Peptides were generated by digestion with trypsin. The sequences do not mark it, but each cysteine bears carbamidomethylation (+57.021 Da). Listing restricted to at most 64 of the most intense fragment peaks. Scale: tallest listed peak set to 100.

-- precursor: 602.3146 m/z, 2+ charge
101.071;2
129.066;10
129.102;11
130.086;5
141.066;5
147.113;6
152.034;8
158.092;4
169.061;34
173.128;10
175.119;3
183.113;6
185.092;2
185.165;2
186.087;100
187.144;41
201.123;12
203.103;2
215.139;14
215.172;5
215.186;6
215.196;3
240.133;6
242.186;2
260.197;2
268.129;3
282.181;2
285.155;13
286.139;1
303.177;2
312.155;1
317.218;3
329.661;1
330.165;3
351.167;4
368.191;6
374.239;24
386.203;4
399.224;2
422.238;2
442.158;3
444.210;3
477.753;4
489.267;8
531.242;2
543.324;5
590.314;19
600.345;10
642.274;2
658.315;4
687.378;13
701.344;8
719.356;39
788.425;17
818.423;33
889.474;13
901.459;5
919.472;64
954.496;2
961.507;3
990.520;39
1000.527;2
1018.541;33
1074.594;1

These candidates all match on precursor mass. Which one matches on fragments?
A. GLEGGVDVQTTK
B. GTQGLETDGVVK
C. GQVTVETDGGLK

GQVTVETDGGLK, choice C.

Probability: 99%
Fragment assignments: [(147.113, "y1 +K"), (260.197, "y2 +L"), (317.218, "y3 +G"), (374.239, "y4 +G"), (489.267, "y5 +D"), (590.314, "y6 +T"), (719.356, "y7 +E"), (818.423, "y8 +V"), (919.472, "y9 +T"), (1018.541, "y10 +V"), (186.087, "b2 +GQ"), (285.155, "b3 +V"), (386.203, "b4 +T"), (129.102, "y1-H2O"), (130.086, "y1-NH3"), (242.186, "y2-H2O"), (701.344, "y7-H2O"), (901.459, "y9-H2O"), (1000.527, "y10-H2O"), (169.061, "b2-NH3"), (268.129, "b3-NH3"), (368.191, "b4-H2O"), (158.092, "a2"), (173.128, "internal VT-CO"), (183.113, "internal VT-H2O"), (201.123, "internal VT"), (312.155, "internal TVE-H2O"), (330.165, "internal TVE"), (101.071, "immonium Q")]